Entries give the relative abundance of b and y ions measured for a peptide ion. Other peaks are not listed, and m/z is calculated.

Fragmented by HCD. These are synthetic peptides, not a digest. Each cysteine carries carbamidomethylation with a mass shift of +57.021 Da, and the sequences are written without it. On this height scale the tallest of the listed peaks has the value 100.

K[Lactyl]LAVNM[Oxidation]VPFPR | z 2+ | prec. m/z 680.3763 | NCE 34
[
{175.12, 23} <y1>
{272.17, 16} <y2>
{314.21, 37} <b2>
{385.24, 77} <b3>
{419.24, 5} <y3>
{438.72, 2} <y7^2+>
{484.31, 4} <b4>
{516.29, 69} <y4>
{615.36, 19} <y5>
{762.40, 10} <y6>
{876.44, 45} <y7>
{975.51, 39} <y8>
{1046.55, 100} <y9>
{1159.63, 15} <y10>
]

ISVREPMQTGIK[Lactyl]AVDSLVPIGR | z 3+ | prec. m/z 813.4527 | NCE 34
[
{175.12, 11} <y1>
{201.12, 9} <b2>
{221.64, 1} <y4^2+>
{232.14, 11} <y2>
{345.22, 3} <y3>
{371.23, 13} <y7^2+>
{442.28, 100} <y4>
{456.29, 5} <b4>
{471.25, 4} <b8^2+>
{521.77, 2} <b9^2+>
{541.35, 30} <y5>
{550.28, 7} <b10^2+>
{585.34, 7} <b5>
{606.82, 2} <b11^2+>
{654.43, 15} <y6>
{706.88, 11} <b12^2+>
{741.46, 42} <y7>
{742.40, 4} <b13^2+>
{813.46, 29} <y15^2+>
{856.49, 69} <y8>
{941.49, 17} <b8>
{955.56, 45} <y9>
{1026.59, 62} <y10>
{1042.54, 10} <b9>
{1099.56, 35} <b10>
{1212.64, 48} <b11>
{1226.71, 27} <y11>
{1339.79, 3} <y12>
{1396.82, 4} <y13>
{1412.76, 11} <b12>
{1483.79, 5} <b13>
]

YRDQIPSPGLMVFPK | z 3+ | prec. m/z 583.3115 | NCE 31
[
{147.11, 31} <y1>
{244.17, 47} <y2>
{282.13, 11} <b4^2+>
{311.18, 4} <y5^2+>
{320.17, 3} <b2>
{367.72, 2} <y6^2+>
{387.20, 31} <b6^2+>
{391.23, 24} <y3>
{396.23, 3} <y7^2+>
{435.20, 10} <b3>
{444.75, 82} <y8^2+>
{490.30, 6} <y4>
{536.80, 13} <y10^2+>
{563.26, 94} <b4>
{621.34, 19} <y5>
{676.34, 100} <b5>
{734.43, 5} <y6>
{773.39, 1} <b6>
{791.45, 23} <y7>
{860.43, 27} <b7>
{888.50, 56} <y8>
{975.53, 3} <y9>
{1014.50, 5} <b9>
{1072.59, 11} <y10>
]

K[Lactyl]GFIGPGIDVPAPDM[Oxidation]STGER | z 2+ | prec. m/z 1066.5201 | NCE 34
[
{175.12, 20} <y1>
{258.14, 33} <b2>
{304.16, 3} <y2>
{361.18, 4} <y3>
{405.21, 100} <b3>
{462.23, 11} <y4>
{518.30, 5} <b4>
{549.26, 4} <y5>
{575.32, 5} <b5>
{696.30, 9} <y6>
{729.39, 5} <b7>
{842.48, 4} <b8>
{908.38, 18} <y8>
{957.50, 5} <b9>
{979.41, 4} <y9>
{1076.47, 71} <y10>
{1175.54, 19} <y11>
{1290.56, 17} <y12>
{1403.65, 3} <y13>
{1460.67, 3} <y14>
{1557.72, 13} <y15>
{1614.74, 14} <y16>
]

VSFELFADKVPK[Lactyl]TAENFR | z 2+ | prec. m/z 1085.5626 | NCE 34
[
{175.12, 9} <y1>
{187.11, 3} <b2>
{322.19, 2} <y2>
{334.18, 4} <b3>
{436.23, 7} <y3>
{463.22, 13} <b4>
{565.27, 4} <y4>
{576.30, 5} <b5>
{636.31, 4} <y5>
{723.37, 2} <b6>
{737.36, 6} <y6>
{794.41, 2} <b7>
{797.91, 1} <y13^2+>
{803.43, 1} <b14^2+>
{909.44, 3} <b8>
{918.98, 1} <y15^2+>
{937.47, 2} <y7>
{992.51, 3} <y16^2+>
{1034.53, 100} <y8>
{1037.53, 2} <b9>
{1133.59, 30} <y9>
{1136.60, 9} <b10>
{1261.69, 22} <y10>
{1376.72, 21} <y11>
{1447.75, 25} <y12>
{1594.82, 19} <y13>
{1707.91, 5} <y14>
{1836.95, 1} <y15>
]

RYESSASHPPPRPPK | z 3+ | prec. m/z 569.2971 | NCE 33
[
{394.74, 57} <y7^2+>
{594.37, 37} <y5>
{691.42, 41} <y6>
{781.35, 68} <b7>
{788.48, 100} <y7>
{918.41, 65} <b8>
]

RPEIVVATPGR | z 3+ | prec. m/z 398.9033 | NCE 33
[
{165.10, 17} <y3^2+>
{175.12, 50} <y1>
{215.62, 1} <y4^2+>
{232.14, 13} <y2>
{254.16, 13} <b2>
{298.18, 3} <b5^2+>
{329.19, 77} <y3>
{383.20, 84} <b3>
{430.24, 32} <y4>
{496.29, 100} <b4>
{501.28, 79} <y5>
{595.36, 95} <b5>
{600.35, 44} <y6>
{694.42, 31} <b6>
{699.41, 4} <y7>
{765.46, 13} <b7>
]

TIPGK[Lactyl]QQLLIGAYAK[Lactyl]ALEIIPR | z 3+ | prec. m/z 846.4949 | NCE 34
[
{175.12, 57} <y1>
{215.14, 33} <b2>
{272.17, 100} <y2>
{385.26, 48} <y3>
{469.77, 3} <b8^2+>
{498.34, 34} <y4>
{506.31, 4} <y8^2+>
{569.33, 4} <b5>
{611.36, 7} <b11^2+>
{627.38, 58} <y5>
{740.47, 71} <y6>
{811.50, 91} <y7>
{825.45, 12} <b7>
{938.53, 13} <b8>
{1011.62, 55} <y8>
{1051.61, 14} <b9>
{1082.66, 47} <y9>
{1164.70, 7} <b10>
{1245.72, 30} <y10>
{1292.76, 7} <b12>
{1316.76, 12} <y11>
{1373.78, 43} <y12>
{1486.86, 14} <y13>
{1526.86, 5} <b14>
{1599.95, 5} <y14>
]

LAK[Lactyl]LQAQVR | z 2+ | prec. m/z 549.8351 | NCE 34
[
{175.12, 29} <y1>
{185.13, 10} <b2>
{274.19, 11} <y2>
{385.24, 49} <b3>
{402.25, 8} <y3>
{413.25, 1} <b7^2+>
{457.77, 10} <y7^2+>
{473.28, 30} <y4>
{493.29, 2} <y8^2+>
{498.33, 2} <b4>
{601.34, 79} <y5>
{714.43, 100} <y6>
{914.54, 43} <y7>
{985.58, 19} <y8>
]

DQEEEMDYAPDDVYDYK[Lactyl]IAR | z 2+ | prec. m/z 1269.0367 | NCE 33
[
{175.12, 12} <y1>
{244.09, 21} <b2>
{246.16, 4} <y2>
{359.24, 9} <y3>
{373.14, 11} <b3>
{502.18, 8} <b4>
{559.36, 9} <y4>
{631.22, 7} <b5>
{722.42, 29} <y5>
{877.29, 8} <b7>
{1000.51, 13} <y7>
{1099.58, 18} <y8>
{1214.61, 14} <y9>
{1426.68, 100} <y11>
{1497.72, 39} <y12>
{1660.79, 10} <y13>
{1775.81, 6} <y14>
]

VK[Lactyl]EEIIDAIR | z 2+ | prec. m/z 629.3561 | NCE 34
[
{175.12, 10} <y1>
{288.20, 2} <y2>
{300.19, 25} <b2>
{359.24, 21} <y3>
{429.23, 8} <b3>
{474.27, 11} <y4>
{558.28, 3} <b4>
{579.82, 5} <y9^2+>
{587.35, 20} <y5>
{700.44, 19} <y6>
{829.48, 38} <y7>
{958.52, 100} <y8>
{1158.64, 11} <y9>
]

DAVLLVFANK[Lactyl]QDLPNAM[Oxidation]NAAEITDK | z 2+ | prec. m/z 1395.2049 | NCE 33
[
{147.11, 17} <y1>
{187.07, 20} <b2>
{262.14, 16} <y2>
{286.14, 100} <b3>
{363.19, 41} <y3>
{399.22, 93} <b4>
{476.27, 17} <y4>
{512.31, 55} <b5>
{605.31, 15} <y5>
{611.38, 19} <b6>
{676.35, 24} <y6>
{747.39, 15} <y7>
{861.43, 14} <y8>
{1079.50, 6} <y10>
{1143.64, 8} <b10>
{1290.60, 43} <y12>
{1403.68, 8} <y13>
]